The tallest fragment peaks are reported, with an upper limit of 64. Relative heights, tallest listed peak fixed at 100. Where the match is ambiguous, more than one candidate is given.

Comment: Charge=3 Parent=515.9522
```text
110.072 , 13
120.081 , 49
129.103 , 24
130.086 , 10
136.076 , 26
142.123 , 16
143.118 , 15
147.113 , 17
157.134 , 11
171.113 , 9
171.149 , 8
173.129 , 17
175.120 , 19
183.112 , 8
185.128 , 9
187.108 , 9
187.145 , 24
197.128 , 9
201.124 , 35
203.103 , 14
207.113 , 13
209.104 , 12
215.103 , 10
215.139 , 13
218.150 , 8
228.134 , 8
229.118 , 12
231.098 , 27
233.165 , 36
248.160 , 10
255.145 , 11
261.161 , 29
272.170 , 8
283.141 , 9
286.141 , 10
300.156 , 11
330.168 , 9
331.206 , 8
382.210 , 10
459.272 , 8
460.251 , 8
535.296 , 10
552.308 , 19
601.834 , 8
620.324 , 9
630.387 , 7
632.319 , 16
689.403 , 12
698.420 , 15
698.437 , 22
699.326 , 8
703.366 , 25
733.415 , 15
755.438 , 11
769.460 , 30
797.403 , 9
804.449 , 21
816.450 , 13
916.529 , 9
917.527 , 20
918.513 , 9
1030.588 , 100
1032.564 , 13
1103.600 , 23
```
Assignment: ITEVADIALKDETK
P(correct): 99%
Modified residues: none | Formula: C67H116N16O25 | Monoisotopic mass: 1544.8298 Da | Mass error: +3.2 ppm | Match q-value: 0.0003 | Protein match: phenylalanine--tRNA ligase (SMACR_05125, A0A8S8ZUV8) | Residues: 468-481 | Organism: Sordaria macrospora | Measured neutral mass: 1544.835 Da | Stretches of unproven order: I1-T2, K10-E12
Annotation: {"129.10": "y1-H2O", "130.09": "y1-NH3", "147.11": "y1", "187.15": "a2", "197.13": "b2-H2O", "215.14": "b2", "248.16": "y2", "286.14": "int VAD", "300.16": "int EVA", "330.17": "int TEV", "459.27": "y8²⁺", "552.31": "y10²⁺", "601.83": "y11²⁺", "620.32": "y5", "733.42": "y6", "804.45": "y7", "917.53": "y8", "1032.56": "y9", "1103.60": "y10"}

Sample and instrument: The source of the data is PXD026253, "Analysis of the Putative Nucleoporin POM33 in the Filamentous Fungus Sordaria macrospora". The material is from Sordaria macrospora. Experimental condition: material: mycelium; medium: biomalt maize medium (BMM), liquid; time: 3 days growth; extract: anti-TagRFP-T pulldown, in-gel tryptic digest. The digest was prepared with trypsin. Instrument of acquisition: Q Exactive HF. These are deconvoluted peaks, so an ion of higher charge, the precursor included, can appear at its 1+ m/z.